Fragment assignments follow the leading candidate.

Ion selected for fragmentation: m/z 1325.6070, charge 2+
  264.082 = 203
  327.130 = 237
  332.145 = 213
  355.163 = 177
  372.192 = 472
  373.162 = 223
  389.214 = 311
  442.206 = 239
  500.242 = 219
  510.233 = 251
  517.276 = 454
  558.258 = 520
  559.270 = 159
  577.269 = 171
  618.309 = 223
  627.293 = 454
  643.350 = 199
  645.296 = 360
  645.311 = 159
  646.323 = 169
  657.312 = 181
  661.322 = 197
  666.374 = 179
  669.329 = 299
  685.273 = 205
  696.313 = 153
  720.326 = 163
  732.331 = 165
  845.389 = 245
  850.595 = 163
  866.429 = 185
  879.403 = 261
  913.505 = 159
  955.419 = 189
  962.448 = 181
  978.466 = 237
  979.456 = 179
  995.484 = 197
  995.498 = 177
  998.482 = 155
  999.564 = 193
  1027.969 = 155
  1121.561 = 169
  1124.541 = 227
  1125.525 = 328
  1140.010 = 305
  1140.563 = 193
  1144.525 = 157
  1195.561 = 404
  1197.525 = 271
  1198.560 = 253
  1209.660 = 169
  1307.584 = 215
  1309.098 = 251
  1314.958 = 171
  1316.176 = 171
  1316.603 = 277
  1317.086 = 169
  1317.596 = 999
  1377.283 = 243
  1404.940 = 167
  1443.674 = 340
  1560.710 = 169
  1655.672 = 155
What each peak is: 355.163 b3-17, 372.192 b3, 389.214 y3, 500.242 y4-17, 517.276 y4, 558.258 b4, 618.309 y5, 627.293 b5-18, 645.296 b5, 732.331 b6, 866.429 y7, 879.403 b7, 978.466 b8, 995.484 y8, 1124.541 y9, 1140.010 y19(2+), 1195.561 y10, 1316.603 p-18(2+), 1317.086 p-17(2+), 1443.674 y12
Possible peptides: {"[Carbamidomethyl]-SLNWSSFVDNTFAEEFTTQNQK": 0.75}

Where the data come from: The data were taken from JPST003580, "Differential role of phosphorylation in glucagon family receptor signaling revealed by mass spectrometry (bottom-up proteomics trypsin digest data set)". Sample from Homo sapiens. Conditions of this sample: strain: FreeStyle 293-F; material: cells; treatment: vehicle (DMSO); time: 10 min. Protease used: trypsin.